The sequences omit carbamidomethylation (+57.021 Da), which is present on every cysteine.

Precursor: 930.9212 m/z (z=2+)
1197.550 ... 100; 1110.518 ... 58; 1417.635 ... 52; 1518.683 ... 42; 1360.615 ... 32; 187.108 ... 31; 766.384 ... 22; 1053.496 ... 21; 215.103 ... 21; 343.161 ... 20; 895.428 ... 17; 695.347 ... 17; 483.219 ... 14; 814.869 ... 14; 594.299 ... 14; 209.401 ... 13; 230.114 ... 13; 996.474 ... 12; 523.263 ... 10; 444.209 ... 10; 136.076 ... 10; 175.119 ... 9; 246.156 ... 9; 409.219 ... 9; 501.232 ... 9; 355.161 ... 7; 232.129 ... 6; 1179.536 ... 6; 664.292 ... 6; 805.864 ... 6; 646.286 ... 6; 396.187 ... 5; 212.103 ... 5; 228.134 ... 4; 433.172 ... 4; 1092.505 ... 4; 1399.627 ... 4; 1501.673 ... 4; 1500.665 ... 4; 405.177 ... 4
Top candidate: DVQTGYSGGTEATANYAR (99%)
Modified residues: none | Monoisotopic mass: 1859.8286 Da | Precursor error: -0.4 ppm | Bond coverage: 16 of 17 | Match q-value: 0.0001 | Protein: Peptide methionine sulfoxide reductase MsrA 2 (msrA2, P72800) | Location: 61-78 | Taxon: Synechocystis sp. | Observed mass: 1859.828 Da | Residues whose order the peaks leave open: D1-V2
Explained peaks:
m/z 136.08: immonium Y
m/z 175.12: y1
m/z 187.11: a2
m/z 212.10: internal QT-H2O
m/z 215.10: b2
m/z 228.13: internal VQ
m/z 230.11: internal QT
m/z 246.16: y2
m/z 343.16: b3
m/z 409.22: y3
m/z 444.21: b4
m/z 483.22: b5-H2O
m/z 501.23: b5
m/z 523.26: y4
m/z 594.30: y5
m/z 646.29: b6-H2O
m/z 664.29: b6
m/z 695.35: y6
m/z 766.38: y7
m/z 814.87: y16-H2O 2+
m/z 895.43: y8
m/z 996.47: y9
m/z 1053.50: y10
m/z 1092.51: y11-H2O
m/z 1110.52: y11
m/z 1179.54: y12-H2O
m/z 1197.55: y12
m/z 1360.62: y13
m/z 1399.63: y14-H2O
m/z 1417.64: y14
m/z 1500.67: y15-H2O
m/z 1501.67: y15-H2O isotope
m/z 1518.68: y15

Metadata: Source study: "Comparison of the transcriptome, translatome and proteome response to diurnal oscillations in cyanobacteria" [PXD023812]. The sample was prepared from Synechocystis sp. PCC 6803 substr. GT-I. Conditions of this sample: strain: PCC 6803 substrain GT-I; material: cells; medium: BG-11; setting: turbidostat photobioreactor, artificial day-night light regime, 7% CO2. Proteins were proteolysed with trypsin. Mass spectrometer: Q Exactive HF. Fragmentation method: HCD.